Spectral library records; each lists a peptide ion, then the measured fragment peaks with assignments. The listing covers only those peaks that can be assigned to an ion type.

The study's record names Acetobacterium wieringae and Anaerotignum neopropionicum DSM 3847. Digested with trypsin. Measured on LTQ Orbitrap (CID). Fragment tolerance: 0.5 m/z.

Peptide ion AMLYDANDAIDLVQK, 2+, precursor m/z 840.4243
1. 602.42/100 <y5>
2. 739.50/33 <y13^2+>
3. 894.36/23 <b8>
4. 948.16/32 <b9-17>
5. 1078.23/36 <b10>
6. 1306.47/75 <b12>
7. 1364.59/23 <y12>
8. 1533.46/25 <b14>
Probability: 0.99

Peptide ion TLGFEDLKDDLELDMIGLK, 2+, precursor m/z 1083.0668
1. 317.30/9 <y3>
2. 561.30/43 <y5>
3. 562.19/10 <y5 isotope>
4. 645.33/15 <b6-18>
5. 663.11/12 <b6>
6. 676.48/14 <y6>
7. 758.27/29 <b7-18>
8. 776.17/11 <b7>
9. 789.18/16 <y7>
10. 802.98/15 <b14^2+>
11. 874.03/16 <y15^2+>
12. 918.56/29 <y8>
13. 919.66/7 <y8 isotope>
14. 947.61/15 <y16^2+>
15. 967.03/11 <y17-18^2+>
16. 975.86/34 <y17^2+>
17. 1019.61/19 <b9>
18. 1031.56/45 <y9>
19. 1032.74/26 <y9 isotope>
20. 1074.29/31 <precursor-18^2+>
21. 1134.25/33 <b10>
22. 1146.49/29 <y10>
23. 1247.53/20 <b11>
24. 1261.46/100 <y11>
25. 1262.50/53 <y11 isotope>
26. 1376.64/23 <b12>
27. 1389.61/71 <y12>
28. 1390.66/26 <y12 isotope>
29. 1489.54/17 <b13>
30. 1490.52/11 <b13 isotope>
31. 1502.87/75 <y13>
32. 1503.83/16 <y13 isotope>
33. 1599.76/12 <y14-18>
34. 1604.57/57 <b14>
35. 1605.58/22 <b14 isotope>
36. 1617.59/19 <y14>
37. 1618.70/13 <y14 isotope>
38. 1717.53/7 <b15-18>
39. 1735.62/10 <b15>
40. 1830.77/9 <b16-18>
41. 1848.78/32 <b16>
42. 1849.96/21 <b16 isotope>
Probability: 0.90

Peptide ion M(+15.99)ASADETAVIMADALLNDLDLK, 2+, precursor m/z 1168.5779
1. 488.42/5 <y4>
2. 603.37/10 <y5>
3. 700.29/6 <y6-17>
4. 717.55/29 <y6>
5. 718.40/5 <y6 isotope>
6. 775.29/11 <b8-18>
7. 793.10/12 <b8>
8. 830.47/43 <y7>
9. 831.56/6 <y7 isotope>
10. 874.31/24 <b9-18>
11. 892.22/31 <b9>
12. 943.49/20 <y8>
13. 944.42/7 <y8 isotope>
14. 987.30/27 <b10-18>
15. 988.31/5 <b10-18 isotope>
16. 1005.42/43 <b10>
17. 1006.39/7 <b10 isotope>
18. 1014.48/21 <y9>
19. 1015.59/8 <y9 isotope>
20. 1118.39/21 <b11-18>
21. 1129.63/45 <y10>
22. 1130.60/9 <y10 isotope>
23. 1136.49/30 <b11>
24. 1200.43/38 <y11>
25. 1201.52/14 <y11 isotope>
26. 1207.25/15 <b12>
27. 1322.37/18 <b13>
28. 1331.63/98 <y12>
29. 1332.54/25 <y12 isotope>
30. 1375.56/7 <b14-18>
31. 1393.51/15 <b14>
32. 1444.68/100 <y13>
33. 1445.80/22 <y13 isotope>
34. 1506.37/34 <b15>
35. 1507.57/10 <b15 isotope>
36. 1543.69/32 <y14>
37. 1544.61/15 <y14 isotope>
38. 1614.82/22 <y15>
39. 1619.55/32 <b16>
40. 1620.47/14 <b16 isotope>
41. 1715.68/10 <b17-18 or y16>
42. 1733.70/6 <b17>
43. 1844.83/9 <y17>
44. 1961.69/17 <b19>
45. 1962.61/6 <b19 isotope>
Probability: 0.99

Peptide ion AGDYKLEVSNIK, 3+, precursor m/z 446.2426
1. 244.09/2 <b3>
2. 461.35/10 <y4>
3. 466.02/6 <y8^2+>
4. 547.55/27 <y9^2+>
5. 560.31/11 <y5>
6. 561.50/2 <y5 isotope>
7. 605.04/100 <y10^2+>
8. 624.55/6 <y11-18^2+>
9. 633.51/82 <y11^2+>
10. 648.36/2 <b6>
11. 689.32/3 <y6>
12. 777.46/4 <b7>
13. 802.42/2 <y7>
Probability: 0.99